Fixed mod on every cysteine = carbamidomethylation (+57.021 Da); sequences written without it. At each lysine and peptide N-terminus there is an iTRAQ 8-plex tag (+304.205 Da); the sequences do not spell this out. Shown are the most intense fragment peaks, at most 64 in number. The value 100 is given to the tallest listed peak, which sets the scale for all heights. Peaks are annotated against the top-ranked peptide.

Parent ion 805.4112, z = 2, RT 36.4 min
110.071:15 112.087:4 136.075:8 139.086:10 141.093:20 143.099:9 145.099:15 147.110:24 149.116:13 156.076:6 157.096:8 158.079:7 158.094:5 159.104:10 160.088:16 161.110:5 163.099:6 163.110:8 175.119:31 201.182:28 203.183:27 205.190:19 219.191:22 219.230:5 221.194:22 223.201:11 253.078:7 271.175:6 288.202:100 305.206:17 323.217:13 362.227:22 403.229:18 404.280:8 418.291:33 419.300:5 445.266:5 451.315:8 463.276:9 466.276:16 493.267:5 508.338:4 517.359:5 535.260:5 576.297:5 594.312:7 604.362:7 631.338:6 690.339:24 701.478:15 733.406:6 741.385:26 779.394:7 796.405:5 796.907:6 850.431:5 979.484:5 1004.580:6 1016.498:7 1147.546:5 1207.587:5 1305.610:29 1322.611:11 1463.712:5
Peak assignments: 175.119 (y1 +R) | 288.202 (y2 +L) | 403.229 (y3 +D) | 631.338 (y5 +LD) | 1016.498 (y9) | 1147.546 (y10 +M) | 362.227 (b1 +G) | 463.276 (b2 +T) | 594.312 (b3 +M) | 779.394 (b5 +GQ) | 850.431 (b6 +A) | 979.484 (b7 +E) | 1207.587 (b9 +LD) | 1322.611 (b10 +D) | 158.094 (y1-NH3) | 271.175 (y2-NH3) | 445.266 (b2-H2O) | 1305.610 (b10-NH3) | 796.405 (precursor-H2O++) | 796.907 (precursor-NH3++) | 112.087 (imm(R-NH3))
Proposed peptide: GTMGQAELDDLR
Certainty: almost certain, 99%
Calculated monoisotopic mass: 1608.8084 Da
Share of listed intensity explained: 36%
Neutral mass: 1608.808 Da
Residues the ladder does not order: G4-Q5, L8-D9

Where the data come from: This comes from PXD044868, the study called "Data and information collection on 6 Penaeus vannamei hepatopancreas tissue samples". Sample source (organism): Penaeus vannamei. Digested with trypsin. Analysis was carried out on Q Exactive HF.